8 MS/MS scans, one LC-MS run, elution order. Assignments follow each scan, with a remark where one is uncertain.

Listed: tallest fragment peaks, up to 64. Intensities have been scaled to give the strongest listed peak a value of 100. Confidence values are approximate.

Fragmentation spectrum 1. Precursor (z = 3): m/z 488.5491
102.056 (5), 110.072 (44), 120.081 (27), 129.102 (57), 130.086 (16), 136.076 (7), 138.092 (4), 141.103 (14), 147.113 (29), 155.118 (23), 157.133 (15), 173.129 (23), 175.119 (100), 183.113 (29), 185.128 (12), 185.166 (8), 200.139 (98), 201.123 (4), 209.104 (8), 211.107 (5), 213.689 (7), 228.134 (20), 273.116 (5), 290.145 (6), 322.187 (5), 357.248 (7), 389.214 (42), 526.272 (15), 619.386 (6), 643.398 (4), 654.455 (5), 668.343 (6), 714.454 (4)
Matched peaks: -
Plausible peptides: none found

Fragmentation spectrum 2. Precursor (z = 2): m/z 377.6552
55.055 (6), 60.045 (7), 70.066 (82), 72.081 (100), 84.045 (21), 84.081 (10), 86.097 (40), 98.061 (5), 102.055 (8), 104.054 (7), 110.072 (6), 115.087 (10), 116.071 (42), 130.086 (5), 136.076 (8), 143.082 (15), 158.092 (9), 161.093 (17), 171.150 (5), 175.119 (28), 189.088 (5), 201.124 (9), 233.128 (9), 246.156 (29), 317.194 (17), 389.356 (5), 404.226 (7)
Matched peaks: -
Plausible peptides: no confident match

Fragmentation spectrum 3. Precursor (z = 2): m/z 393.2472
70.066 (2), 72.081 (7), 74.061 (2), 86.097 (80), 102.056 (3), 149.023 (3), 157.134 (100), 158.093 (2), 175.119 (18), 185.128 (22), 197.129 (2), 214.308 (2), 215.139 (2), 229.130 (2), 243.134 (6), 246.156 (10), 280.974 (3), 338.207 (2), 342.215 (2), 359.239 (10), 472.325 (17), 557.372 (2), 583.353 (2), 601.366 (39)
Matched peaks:
86.097 → L/I immonium
102.056 → E immonium
157.134 → a2
158.093 → y1-NH3
175.119 → y1
185.128 → b2
215.139 → int(IE-CO)
229.130 → y2-NH3
243.134 → int(IE)
246.156 → y2
342.215 → y3-NH3
359.239 → y3
472.325 → y4
583.353 → y5-H2O
601.366 → y5
Plausible peptides:
  AIELLAR (45%)
  AIEILAR (45%)
The I/L forms fit the peaks equally well.

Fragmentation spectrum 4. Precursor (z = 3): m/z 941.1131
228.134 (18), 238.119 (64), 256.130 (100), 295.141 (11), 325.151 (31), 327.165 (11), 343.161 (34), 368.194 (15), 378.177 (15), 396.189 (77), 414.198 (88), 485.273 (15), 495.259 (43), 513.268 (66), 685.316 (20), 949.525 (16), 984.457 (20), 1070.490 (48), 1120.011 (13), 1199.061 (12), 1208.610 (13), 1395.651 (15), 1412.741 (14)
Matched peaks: -
Plausible peptides: unidentified

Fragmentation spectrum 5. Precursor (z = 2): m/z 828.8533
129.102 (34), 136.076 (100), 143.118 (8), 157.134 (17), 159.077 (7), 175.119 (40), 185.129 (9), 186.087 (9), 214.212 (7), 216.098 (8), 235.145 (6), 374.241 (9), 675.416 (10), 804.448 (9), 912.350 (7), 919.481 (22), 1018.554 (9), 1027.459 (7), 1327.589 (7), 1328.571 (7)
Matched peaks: -
Plausible peptides: not identified

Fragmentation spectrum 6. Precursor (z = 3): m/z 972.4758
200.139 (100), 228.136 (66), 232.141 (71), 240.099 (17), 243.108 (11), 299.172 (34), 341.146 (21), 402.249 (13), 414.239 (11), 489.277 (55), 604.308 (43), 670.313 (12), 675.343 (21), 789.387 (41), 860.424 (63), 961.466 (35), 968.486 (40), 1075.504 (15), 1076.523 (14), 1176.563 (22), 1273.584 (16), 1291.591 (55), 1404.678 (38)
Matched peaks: -
Plausible peptides: unassigned
A peptide near this m/z would explain some peaks: NIANQEANLIEQTALDTNTANADSGIGR (3+, m/z 972.14): b2 228.136, y2 232.141, b3 299.172, y4 402.249, y5 489.277, y6 604.308, b6 670.313, y7 675.343, y8 789.387, y9 860.424, y10 961.466, b9 968.486, y12 1176.563, y13 1291.591, y14 1404.678

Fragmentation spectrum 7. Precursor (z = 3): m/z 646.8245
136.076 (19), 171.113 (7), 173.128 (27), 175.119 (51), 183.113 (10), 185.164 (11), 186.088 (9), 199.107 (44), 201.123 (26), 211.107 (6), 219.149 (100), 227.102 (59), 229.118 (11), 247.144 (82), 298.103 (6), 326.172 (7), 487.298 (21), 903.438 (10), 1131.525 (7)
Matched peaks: -
Plausible peptides: none found

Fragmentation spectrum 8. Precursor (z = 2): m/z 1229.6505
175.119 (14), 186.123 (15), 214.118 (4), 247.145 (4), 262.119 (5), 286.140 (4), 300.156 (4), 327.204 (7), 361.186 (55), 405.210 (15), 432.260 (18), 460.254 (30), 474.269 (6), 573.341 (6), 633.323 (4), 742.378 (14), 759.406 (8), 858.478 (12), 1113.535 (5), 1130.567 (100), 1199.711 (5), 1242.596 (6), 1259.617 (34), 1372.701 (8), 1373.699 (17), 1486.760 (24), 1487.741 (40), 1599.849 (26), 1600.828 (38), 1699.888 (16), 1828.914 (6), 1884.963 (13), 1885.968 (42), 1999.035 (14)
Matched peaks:
175.119 → y1
186.123 → int(NV-CO)
214.118 → int(NV)
247.145 → b2
262.119 → int(FN)
286.140 → int(GEV)
300.156 → int(IGE)
327.204 → int(NVI)
361.186 → b3
405.210 → y3
432.260 → a4
460.254 → b4
474.269 → int(FNVI)
573.341 → b5
633.323 → y5
742.378 → b7-NH3
759.406 → b7
858.478 → b8
1113.535 → y10-NH3
1130.567 → y10
1242.596 → y11-NH3
1259.617 → y11
1372.701 → y12
1373.699 → y12 13C
1884.963 → y17
1885.968 → y17 13C
Plausible peptides:
  VFNVIGEVLNLEPGETIEVTER as its M+1 isotope (90%)
Modified residues: none
Monoisotopic mass: 2456.2799 Da

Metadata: The sample was prepared from Microbacterium sp. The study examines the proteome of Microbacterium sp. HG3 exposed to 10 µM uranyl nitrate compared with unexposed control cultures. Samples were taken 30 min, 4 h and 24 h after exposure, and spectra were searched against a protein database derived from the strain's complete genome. Sample conditions: strain: HG3. Peptides were generated by digestion with trypsin. The experiment used Q Exactive HF as its mass spectrometer.